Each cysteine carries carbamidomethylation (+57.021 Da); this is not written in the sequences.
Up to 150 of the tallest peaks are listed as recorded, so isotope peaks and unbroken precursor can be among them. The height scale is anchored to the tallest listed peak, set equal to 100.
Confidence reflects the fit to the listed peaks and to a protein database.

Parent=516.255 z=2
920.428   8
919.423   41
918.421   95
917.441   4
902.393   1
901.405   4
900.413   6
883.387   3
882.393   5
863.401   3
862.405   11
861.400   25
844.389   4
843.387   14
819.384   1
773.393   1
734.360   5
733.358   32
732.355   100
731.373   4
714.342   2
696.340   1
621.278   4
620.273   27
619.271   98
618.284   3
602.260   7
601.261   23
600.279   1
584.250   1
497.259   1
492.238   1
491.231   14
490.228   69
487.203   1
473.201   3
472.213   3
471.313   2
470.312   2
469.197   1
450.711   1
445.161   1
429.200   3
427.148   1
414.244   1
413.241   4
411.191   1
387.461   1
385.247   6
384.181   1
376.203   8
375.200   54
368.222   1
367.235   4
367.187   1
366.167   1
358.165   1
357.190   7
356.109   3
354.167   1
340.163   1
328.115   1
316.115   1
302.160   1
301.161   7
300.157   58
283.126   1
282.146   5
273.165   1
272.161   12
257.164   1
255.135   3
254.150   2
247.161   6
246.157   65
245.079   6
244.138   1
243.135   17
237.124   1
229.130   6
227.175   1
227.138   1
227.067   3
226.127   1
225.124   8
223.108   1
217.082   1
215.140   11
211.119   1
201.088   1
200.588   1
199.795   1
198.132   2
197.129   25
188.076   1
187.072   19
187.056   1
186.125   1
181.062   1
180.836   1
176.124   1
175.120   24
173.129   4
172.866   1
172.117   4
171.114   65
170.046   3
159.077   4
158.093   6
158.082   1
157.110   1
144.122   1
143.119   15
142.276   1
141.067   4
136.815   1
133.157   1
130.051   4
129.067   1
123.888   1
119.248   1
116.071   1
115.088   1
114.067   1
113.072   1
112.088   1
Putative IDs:
* LGELQ(deam)DEAR, high
PTMs: deamidation on Q5; Share of listed intensity explained: 90%; Bonds covered: 8 of 8; From protein: TIR domain-containing adapter molecule 1 (TICAM1, Q8IUC6); Position in protein: 133-141; Protein's organism: Homo sapiens; Observed mass: 1030.495 Da; Order taken from the database: none
What each peak is: imm. R-NH3 at 112.088, a2 at 143.119, a2 iso1 at 144.122, y1-H2O at 157.110, y1-NH3 at 158.093, internal-GE-CO at 159.077, b2 at 171.114, b2 iso1 at 172.117, y1 at 175.120, y1 iso1 at 176.124, internal-GE at 187.072, internal-GE iso1 at 188.076, internal-EA at 201.088, internal-EL-CO at 215.140, internal-Q(deam)D-CO at 217.082, internal-EL-H2O at 225.124, internal-EL-H2O iso1 at 226.127, y2-NH3 at 229.130, internal-EL at 243.135, internal-EL iso1 at 244.138, internal-Q(deam)D at 245.079, y2 at 246.157, y2 iso1 at 247.161, a3 at 272.161, a3 iso1 at 273.165, b3-H2O at 282.146, b3 at 300.157, b3 iso1 at 301.161, internal-DEA at 316.115, y3-H2O at 357.190, y6-NH3²⁺ at 358.165, y3 at 375.200, y3 iso1 at 376.203, a4 at 385.247, b4 at 413.241, b4 iso1 at 414.244, internal-GELQ(deam) at 429.200, internal-Q(deam)DEA at 445.161, y8-H2O²⁺ at 450.711, y4-H2O at 472.213, y4-NH3 at 473.201, internal-ELQ(deam)D at 487.203, y4 at 490.228, y4 iso1 at 491.231, y4 iso2 at 492.238, y5-H2O at 601.261, y5-H2O iso1 at 602.260, y5 at 619.271, y5 iso1 at 620.273, y5 iso2 at 621.278, y6-H2O at 714.342, y6 at 732.355, y6 iso1 at 733.358, y6 iso2 at 734.360, y7-H2O at 843.387, y7-H2O iso1 at 844.389, y7 at 861.400, y7 iso1 at 862.405, y7 iso2 at 863.401, y8-H2O at 900.413, y8 at 918.421, y8 iso1 at 919.423, y8 iso2 at 920.428

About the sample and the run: Biological source: Homo sapiens. The protein sample was treated with trypsin for digestion. Fragmentation type: HCD.